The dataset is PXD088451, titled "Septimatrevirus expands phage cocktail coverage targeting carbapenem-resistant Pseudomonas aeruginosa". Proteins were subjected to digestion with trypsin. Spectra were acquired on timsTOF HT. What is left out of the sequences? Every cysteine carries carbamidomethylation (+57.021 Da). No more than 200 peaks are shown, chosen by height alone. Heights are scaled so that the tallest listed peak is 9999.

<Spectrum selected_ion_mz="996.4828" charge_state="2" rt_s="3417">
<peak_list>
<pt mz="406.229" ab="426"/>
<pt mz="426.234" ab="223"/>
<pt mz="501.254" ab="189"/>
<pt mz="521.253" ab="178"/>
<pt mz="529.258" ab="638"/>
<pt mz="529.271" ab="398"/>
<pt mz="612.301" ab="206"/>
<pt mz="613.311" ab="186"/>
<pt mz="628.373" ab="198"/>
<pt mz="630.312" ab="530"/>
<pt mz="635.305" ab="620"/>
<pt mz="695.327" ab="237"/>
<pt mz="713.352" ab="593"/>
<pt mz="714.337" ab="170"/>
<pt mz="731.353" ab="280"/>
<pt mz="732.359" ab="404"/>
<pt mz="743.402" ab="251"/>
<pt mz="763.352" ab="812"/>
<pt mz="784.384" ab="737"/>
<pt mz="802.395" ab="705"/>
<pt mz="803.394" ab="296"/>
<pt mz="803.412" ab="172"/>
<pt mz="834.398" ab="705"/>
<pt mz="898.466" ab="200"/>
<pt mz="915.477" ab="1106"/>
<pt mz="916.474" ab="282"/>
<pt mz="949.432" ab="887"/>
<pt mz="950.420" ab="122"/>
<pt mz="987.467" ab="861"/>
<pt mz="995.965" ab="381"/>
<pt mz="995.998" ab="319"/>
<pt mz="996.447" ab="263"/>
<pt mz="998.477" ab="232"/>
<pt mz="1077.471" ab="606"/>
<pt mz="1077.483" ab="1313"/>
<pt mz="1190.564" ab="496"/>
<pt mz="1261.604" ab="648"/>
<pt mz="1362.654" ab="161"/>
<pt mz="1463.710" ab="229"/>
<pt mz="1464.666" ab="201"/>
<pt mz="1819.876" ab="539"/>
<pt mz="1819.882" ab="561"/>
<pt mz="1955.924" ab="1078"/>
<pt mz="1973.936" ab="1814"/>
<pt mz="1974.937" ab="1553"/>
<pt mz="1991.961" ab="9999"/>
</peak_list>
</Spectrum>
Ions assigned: y4 at 406.23; y5 +D at 521.25; y6 +N at 635.31; y7 +Q at 763.35; y8 +A at 834.40; y9 +D at 949.43; y10 +Q at 1077.48; y11 +I at 1190.56; y12 +A at 1261.60; y13 +T at 1362.65; y14 +T at 1463.71; y14++ at 732.36; y17 +DQL at 1819.88; b5 at 529.26; b6 +T at 630.31; b7 +T at 731.35; b8 +A at 802.40; b9 +I at 915.48; b6-H2O at 612.30; b7-H2O at 713.35; b7-NH3 at 714.34; b8-H2O at 784.38; b9-NH3 at 898.47; prec-H2O++ at 987.47; prec at 1991.96; b8 iso1 at 803.39; b9 iso1 at 916.47
ID: TADQLTTAIQDAQNDSATK
Match probability: 99%
Alternative assignments: -
Monoisotopic mass: 1990.9443 Da | Bond coverage: 12 of 18 | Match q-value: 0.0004 | Source protein: Internal (Core) protein (A0A6M4B765) | Measured neutral mass: 1990.951 Da | Residues whose order the peaks leave open: T1-A2, D3-L5, S16-K19